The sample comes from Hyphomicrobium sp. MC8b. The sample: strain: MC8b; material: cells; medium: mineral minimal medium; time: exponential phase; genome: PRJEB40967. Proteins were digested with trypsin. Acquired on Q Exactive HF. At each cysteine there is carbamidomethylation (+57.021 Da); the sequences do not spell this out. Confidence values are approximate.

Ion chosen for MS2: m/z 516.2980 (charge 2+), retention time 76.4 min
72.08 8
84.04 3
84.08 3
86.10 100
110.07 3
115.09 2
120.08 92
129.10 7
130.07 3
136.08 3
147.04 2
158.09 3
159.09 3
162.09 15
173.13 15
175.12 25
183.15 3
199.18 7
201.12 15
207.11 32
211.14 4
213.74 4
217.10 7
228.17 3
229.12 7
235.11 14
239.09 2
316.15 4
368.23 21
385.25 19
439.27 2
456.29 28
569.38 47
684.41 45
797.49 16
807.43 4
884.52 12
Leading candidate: FSIDLAPLR (90%)
PTMs: none | Molecular formula: C48H78N12O13 | Precursor mass error: +0.3 ppm | Share of listed intensity explained: 88% | Bonds covered: 7 of 8 | Precursor neutral mass: 1030.581 Da
Ion assignments: immonium L/I 86.10 | immonium F 120.08 | y1-NH3 158.09 | int SI-CO 173.13 | y1 175.12 | int PL-CO 183.15 | int SI 201.12 | a2 207.11 | int PL 211.14 | b2-H2O 217.10 | int ID 229.12 | b2 235.11 | int SID 316.15 | y3-NH3 368.23 | y3 385.25 | y4-NH3 439.27 | y4 456.29 | y5 569.38 | y6 684.41 | y7 797.49 | y8 884.52